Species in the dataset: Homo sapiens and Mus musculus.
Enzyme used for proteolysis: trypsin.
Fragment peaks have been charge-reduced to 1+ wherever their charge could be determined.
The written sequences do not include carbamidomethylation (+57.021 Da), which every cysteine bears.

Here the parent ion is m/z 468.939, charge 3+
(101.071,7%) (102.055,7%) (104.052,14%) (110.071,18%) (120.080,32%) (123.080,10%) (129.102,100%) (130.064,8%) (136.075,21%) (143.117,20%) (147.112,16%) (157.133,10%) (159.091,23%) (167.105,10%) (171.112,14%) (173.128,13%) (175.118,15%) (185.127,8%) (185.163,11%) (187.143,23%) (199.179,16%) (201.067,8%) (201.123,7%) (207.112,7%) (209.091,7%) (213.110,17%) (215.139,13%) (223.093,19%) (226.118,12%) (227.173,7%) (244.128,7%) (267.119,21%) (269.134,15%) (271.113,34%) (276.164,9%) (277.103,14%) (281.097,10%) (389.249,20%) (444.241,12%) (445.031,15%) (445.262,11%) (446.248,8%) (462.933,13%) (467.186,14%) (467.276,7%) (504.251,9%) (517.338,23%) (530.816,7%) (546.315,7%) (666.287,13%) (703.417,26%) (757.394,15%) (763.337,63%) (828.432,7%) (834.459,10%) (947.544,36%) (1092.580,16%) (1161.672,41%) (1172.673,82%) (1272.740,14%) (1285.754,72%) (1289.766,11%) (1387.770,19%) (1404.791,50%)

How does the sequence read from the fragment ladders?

Precursor record: m/z 468.939 | charge 3+ | neutral mass 1403.795 Da.

The y-ion series, read from the C-terminus, with a start of 19.018 (water plus a proton):
y1 175.118: +156.100 = R
y2 276.164: +101.046 = T
y3 389.249: +113.085 = L/I
y4 517.338: +128.089 = K
y5 703.417: +186.079 = W
y6 834.459: +131.042 = M
y7 947.544: +113.085 = L/I
y9 1161.672: +214.128 = a gap consistent with L/I + T
y10 1289.766: +128.094 = K
Between the last y ion and the whole peptide (MH+): 115.04 = D

That gives DK<214.128>LMWKLTR; these steps do not settle the rest. L = Leu or Ile.

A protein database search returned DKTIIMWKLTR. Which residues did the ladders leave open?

TI weighs 214.132, for the gap of 214.128.
Calculated mass 1403.796 Da; observed 1403.795 Da.

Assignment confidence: secure
Fragment matches: Imm-M 104.05, Imm-W 159.09, y1 175.12, b2-H2O 226.12, b2 244.13, y2 276.16, y3 389.25, parent-H2O 3+ 462.93, y4 517.34, y8 2+ 530.82, y5 703.42, y6 834.46, y7 947.54, y9 1161.67, y10-NH3 1272.74, y10 1289.77, parent 1404.79